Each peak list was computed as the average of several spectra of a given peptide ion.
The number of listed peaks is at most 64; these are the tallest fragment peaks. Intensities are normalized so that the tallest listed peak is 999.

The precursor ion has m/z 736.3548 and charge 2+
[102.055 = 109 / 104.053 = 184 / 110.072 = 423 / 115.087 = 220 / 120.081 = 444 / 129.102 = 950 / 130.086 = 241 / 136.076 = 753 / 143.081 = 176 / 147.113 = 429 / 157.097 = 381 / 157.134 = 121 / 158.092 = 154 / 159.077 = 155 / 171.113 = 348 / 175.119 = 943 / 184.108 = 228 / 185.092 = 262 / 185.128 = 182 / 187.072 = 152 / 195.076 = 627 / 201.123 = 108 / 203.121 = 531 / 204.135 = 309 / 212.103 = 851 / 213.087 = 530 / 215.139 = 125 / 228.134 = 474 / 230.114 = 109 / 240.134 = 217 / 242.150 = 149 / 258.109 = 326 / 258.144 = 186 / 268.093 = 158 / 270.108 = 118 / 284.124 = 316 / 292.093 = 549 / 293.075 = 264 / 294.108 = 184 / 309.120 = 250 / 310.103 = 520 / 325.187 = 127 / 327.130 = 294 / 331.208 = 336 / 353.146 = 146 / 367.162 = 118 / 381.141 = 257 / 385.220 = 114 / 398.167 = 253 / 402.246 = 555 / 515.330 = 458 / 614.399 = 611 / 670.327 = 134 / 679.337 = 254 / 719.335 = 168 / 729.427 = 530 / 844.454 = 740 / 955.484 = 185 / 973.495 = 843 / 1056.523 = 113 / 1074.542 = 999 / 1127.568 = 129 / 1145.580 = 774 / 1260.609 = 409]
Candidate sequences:
1) NPDATEDDVIAGVR 99%
Calculated mass: 1470.6951 Da
Species: Escherichia coli
Identified fragments: 102.055: imm(E) | 129.102: internal-GV-CO | 157.097: internal-GV | 157.134: internal-IA-CO | 158.092: y1-NH3 | 159.077: internal-DA-CO | 175.119: y1 | 184.108: a2 | 185.092: internal-PD-CO | 185.128: internal-IA | 187.072: internal-DA | 195.076: b2-NH3 | 212.103: b2 | 213.087: internal-PD | 228.134: internal-AGV | 242.150: internal-IAG | 284.124: internal-PDA | 309.120: b3-H2O | 310.103: b3-NH3 | 327.130: b3 | 331.208: y3 | 381.141: b4-NH3 | 385.220: y4-NH3 | 398.167: b4 | 402.246: y4 | 515.330: y5 | 614.399: y6 | 670.327: y13-H2O²⁺ | 679.337: y13²⁺ | 729.427: y7 | 844.454: y8 | 955.484: y9-H2O | 973.495: y9 | 1056.523: y10-H2O | 1074.542: y10 | 1127.568: y11-H2O | 1145.580: y11 | 1260.609: y12

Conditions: In terms of species, the sample is from Escherichia coli. Fragment ions were generated by HCD.